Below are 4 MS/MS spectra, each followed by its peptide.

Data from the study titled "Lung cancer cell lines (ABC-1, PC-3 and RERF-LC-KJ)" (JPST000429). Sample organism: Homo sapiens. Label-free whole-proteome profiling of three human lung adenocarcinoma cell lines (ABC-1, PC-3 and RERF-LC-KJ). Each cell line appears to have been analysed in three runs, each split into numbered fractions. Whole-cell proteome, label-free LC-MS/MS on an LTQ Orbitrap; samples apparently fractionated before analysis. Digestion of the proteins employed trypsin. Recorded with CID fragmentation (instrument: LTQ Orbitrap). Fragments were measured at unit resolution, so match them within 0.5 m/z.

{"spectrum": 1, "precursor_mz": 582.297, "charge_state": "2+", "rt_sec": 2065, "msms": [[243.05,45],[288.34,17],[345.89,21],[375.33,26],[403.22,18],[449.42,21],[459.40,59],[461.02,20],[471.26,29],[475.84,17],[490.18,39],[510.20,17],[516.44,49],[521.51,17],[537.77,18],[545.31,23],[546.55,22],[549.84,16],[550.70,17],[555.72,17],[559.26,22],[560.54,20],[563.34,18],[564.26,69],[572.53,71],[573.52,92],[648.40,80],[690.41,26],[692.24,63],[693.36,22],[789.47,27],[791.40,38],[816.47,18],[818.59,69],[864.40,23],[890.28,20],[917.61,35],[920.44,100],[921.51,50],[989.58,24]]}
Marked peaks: 375.33 y3 +TVR; 345.89 y6^2+ +SEV; 864.40 y7 +C[+71.0371]; 490.18 y8^2+ +D; 789.47 b7; 989.58 b9 +TV; 690.41 b6 or y6; 573.52 prec-H2O^2+
Suggested sequence: ALDC[+71.0371]SEVTVR [fairly confident]
Protein's organism: Homo sapiens

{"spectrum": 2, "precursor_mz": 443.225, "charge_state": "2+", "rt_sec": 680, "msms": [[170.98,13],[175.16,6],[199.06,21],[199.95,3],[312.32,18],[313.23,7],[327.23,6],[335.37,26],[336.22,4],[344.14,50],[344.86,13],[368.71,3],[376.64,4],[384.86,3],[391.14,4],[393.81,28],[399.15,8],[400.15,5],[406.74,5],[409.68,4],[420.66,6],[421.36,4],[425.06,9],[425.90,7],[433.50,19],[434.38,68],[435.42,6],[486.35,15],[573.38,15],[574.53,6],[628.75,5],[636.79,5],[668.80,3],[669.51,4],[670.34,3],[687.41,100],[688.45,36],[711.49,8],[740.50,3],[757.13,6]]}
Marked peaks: 175.16 y1 +R; 312.32 y2 +H; 486.35 y3 +C[+71.0371]; 573.38 y4 +S; 687.41 y5 +N; 344.14 y5^2+; 393.81 y6^2+ +V; 199.06 b2 +VV; 711.49 b6; 669.51 y5-H2O; 335.37 y5-H2O^2+; 434.38 prec-H2O^2+; 688.45 y5 M+1
Suggested sequence: VVNSC[+71.0371]HR [fairly confident]
Protein's organism: Homo sapiens

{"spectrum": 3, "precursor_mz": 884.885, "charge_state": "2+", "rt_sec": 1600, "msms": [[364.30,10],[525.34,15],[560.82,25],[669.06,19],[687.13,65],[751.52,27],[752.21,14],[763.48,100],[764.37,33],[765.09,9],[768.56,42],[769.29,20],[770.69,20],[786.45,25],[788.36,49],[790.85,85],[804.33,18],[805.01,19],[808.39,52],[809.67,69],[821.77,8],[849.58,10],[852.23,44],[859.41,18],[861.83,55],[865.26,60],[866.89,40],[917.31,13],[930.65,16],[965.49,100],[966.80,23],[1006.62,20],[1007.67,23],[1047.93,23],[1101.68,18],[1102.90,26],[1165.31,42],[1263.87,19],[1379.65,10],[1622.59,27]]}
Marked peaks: 763.48 y6; 965.49 y8 +SD; 1165.31 y10 +TV; 804.33 b8; 1006.62 b10 +SD; 1379.65 b13 +PEM[Oxidation]; 1622.59 b15 +EN; 786.45 b8-H2O; 764.37 y6 M+1
Suggested sequence: ENSSSVTVSDPEM[Oxidation]ENK [fairly confident]
Protein's organism: Homo sapiens
Residues whose order the peaks leave open: E1-V6, T7-V8, S9-D10, P11-M13, E14-N15

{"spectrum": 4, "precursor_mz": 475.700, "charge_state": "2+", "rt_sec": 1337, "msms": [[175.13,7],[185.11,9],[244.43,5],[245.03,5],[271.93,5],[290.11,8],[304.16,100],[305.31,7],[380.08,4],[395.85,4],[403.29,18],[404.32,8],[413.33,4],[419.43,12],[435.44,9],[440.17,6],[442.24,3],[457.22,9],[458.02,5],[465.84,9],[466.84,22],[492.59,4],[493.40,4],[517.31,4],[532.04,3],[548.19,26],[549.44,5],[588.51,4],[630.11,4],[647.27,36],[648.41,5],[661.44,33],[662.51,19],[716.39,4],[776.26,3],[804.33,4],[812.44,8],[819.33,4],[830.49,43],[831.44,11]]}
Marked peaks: 175.13 y1 +R; 304.16 y2 +E; 419.43 y3 +D; 548.19 y4 +E; 661.44 y5 +L; 290.11 b2 +C[+71.0371]D; 403.29 b3 +L; 532.04 b4 +E; 647.27 b5 +D; 466.84 prec-H2O^2+; 648.41 b5 M+1
Suggested sequence: C[+71.0371]DLEDER [fairly confident]